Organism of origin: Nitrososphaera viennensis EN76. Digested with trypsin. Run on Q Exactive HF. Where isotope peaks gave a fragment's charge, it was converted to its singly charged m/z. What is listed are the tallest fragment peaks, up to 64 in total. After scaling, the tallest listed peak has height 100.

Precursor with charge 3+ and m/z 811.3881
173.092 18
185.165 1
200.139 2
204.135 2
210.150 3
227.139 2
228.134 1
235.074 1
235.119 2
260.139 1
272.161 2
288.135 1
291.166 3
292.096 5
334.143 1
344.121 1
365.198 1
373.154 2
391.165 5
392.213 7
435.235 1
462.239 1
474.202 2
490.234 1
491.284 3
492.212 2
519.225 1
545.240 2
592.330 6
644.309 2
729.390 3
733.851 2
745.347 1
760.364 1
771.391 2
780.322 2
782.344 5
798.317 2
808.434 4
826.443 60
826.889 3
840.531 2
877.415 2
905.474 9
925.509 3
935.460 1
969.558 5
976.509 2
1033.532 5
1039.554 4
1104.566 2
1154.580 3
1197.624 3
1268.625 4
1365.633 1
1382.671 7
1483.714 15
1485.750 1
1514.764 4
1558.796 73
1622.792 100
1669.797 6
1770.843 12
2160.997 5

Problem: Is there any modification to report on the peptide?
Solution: Yes, namely oxidation on M6.

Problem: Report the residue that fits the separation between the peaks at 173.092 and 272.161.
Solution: That is a gap of 99.069, so it matches valine (V) (residue mass 99.068).

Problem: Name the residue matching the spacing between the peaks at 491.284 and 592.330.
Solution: Observed 101.046, residue mass 101.048, matched to threonine (T).

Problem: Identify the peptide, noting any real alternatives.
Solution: TAVGSM(+15.99)VTWTNNDNVPHTVTSGK (near certain)

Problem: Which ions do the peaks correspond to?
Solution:
204.135,y2
291.166,y3
392.213,y4
491.284,y5
592.330,y6
729.390,y7
365.198,y7^2
826.443,y8
925.509,y9
1039.554,y10
1154.580,y11
1268.625,y12
1382.671,y13
1483.714,y14
1669.797,y15
1770.843,y16
935.460,y17^2
2160.997,y20
173.092,b2
272.161,b3
808.434,y8-H2O
1365.633,y13-NH3
733.851,y14-NH3^2
826.889,y15-NH3^2
877.415,y16-NH3^2
545.240,b6-H2O
644.309,b7-H2O
228.134,internal-AVG
235.074,internal-SM(+15.99)
235.119,internal-PH
260.139,internal-TW-CO
288.135,internal-TW
292.096,internal-GSM(+15.99)
334.143,internal-SM(+15.99)V
344.121,internal-NND
391.165,internal-VGSM(+15.99)
435.235,internal-VPHT

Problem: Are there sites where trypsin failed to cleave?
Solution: Missed sites: 0.

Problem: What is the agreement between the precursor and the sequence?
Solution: m/z (calc) = 811.3885; error = -0.5 ppm.